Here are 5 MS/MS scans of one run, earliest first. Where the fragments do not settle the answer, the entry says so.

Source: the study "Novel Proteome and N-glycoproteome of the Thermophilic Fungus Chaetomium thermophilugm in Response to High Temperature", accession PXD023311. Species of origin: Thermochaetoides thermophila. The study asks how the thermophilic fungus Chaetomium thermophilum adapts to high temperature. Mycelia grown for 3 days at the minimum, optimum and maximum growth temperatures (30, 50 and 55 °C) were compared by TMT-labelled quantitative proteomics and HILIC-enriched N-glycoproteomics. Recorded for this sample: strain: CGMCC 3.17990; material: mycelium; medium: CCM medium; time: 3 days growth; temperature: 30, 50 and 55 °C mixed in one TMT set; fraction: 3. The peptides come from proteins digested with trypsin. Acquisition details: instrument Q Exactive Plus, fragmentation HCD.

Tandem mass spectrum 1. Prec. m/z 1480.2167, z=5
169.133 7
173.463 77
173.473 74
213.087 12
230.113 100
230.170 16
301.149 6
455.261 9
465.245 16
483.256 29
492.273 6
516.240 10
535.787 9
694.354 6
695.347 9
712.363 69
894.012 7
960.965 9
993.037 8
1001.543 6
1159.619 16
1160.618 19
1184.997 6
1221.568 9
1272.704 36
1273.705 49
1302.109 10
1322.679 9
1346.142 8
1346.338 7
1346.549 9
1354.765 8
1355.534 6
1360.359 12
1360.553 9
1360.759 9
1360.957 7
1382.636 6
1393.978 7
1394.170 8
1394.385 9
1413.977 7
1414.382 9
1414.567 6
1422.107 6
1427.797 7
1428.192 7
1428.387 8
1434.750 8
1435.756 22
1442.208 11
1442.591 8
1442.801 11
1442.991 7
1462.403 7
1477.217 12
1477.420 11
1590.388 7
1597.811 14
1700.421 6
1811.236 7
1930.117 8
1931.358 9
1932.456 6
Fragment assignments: -
Rank 1: none found
Measured neutral mass: 7396.047 Da

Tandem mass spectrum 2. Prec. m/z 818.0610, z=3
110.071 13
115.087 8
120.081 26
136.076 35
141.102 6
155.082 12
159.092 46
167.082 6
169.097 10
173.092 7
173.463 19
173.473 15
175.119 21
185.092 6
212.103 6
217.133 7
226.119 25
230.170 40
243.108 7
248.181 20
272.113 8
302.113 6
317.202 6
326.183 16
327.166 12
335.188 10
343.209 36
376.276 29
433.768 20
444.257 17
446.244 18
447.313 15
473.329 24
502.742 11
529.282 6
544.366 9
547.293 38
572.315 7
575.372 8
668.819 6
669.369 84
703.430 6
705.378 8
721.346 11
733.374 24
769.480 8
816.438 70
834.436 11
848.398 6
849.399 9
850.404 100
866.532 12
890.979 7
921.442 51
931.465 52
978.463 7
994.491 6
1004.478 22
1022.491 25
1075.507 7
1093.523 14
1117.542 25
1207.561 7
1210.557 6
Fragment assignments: -
Rank 1: no confident match
Measured neutral mass: 2451.161 Da

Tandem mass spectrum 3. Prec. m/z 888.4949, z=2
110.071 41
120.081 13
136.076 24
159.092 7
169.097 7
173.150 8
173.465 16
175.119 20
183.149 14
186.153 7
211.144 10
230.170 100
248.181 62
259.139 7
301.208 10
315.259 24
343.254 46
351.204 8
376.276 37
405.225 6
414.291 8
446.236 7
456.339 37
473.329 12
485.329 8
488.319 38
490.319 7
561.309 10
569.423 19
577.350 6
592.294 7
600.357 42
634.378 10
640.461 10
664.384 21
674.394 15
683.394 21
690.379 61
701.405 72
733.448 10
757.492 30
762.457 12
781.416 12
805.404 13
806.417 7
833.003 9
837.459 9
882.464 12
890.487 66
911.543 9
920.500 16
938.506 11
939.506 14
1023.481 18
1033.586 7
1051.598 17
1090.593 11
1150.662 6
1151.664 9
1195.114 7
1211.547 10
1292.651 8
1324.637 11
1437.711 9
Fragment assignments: 175.12: y1+ +R; 488.32: y4+ +LVT; 690.38: y6+ +SD; 343.25: b1+ +[TMT6plex]-I; 456.34: b2+ +I; 569.42: b3+ +I; 640.46: b4+ +A; 259.14: y2-NH3+; 315.26: a1+; 230.17: intact tag
Rank 1: [TMT6plex]-IIIANMSNSDLVTR, probability 85%
Source protein: Pyrroloquinoline quinone-dependent pyranose dehydrogenase beta-propeller domain-containing protein (CTHT_0064430, G0SEP0)
Residues: 138-151
Measured neutral mass: 1774.975 Da
Order not shown by the fragments: N5-N8, S9-D10, L11-T13

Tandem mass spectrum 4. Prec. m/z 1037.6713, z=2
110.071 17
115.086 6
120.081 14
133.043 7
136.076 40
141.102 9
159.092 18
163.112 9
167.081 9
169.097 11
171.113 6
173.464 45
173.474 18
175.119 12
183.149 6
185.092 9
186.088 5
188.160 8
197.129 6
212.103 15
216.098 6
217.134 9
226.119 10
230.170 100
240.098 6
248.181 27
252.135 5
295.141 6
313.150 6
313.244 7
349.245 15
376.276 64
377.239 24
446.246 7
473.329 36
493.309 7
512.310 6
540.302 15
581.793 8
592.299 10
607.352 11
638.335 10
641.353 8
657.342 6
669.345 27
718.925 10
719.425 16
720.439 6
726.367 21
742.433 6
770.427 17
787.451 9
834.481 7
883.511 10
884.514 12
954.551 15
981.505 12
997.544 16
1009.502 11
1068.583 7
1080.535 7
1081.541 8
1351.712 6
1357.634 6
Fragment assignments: -
Rank 1: no reliable match
Measured neutral mass: 2073.328 Da

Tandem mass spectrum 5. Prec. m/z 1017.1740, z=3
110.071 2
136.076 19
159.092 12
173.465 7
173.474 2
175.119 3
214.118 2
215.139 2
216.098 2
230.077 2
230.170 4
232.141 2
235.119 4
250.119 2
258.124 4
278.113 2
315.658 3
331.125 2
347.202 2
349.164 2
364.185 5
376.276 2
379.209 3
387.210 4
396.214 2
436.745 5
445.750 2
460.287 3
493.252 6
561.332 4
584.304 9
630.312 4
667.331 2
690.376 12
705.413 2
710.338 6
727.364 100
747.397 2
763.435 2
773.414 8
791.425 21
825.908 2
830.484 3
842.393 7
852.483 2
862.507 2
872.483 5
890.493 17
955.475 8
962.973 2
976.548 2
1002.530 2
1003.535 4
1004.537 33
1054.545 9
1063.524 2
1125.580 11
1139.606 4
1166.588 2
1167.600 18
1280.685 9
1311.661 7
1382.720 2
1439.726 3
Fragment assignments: -
Rank 1: not identified
Measured neutral mass: 3048.500 Da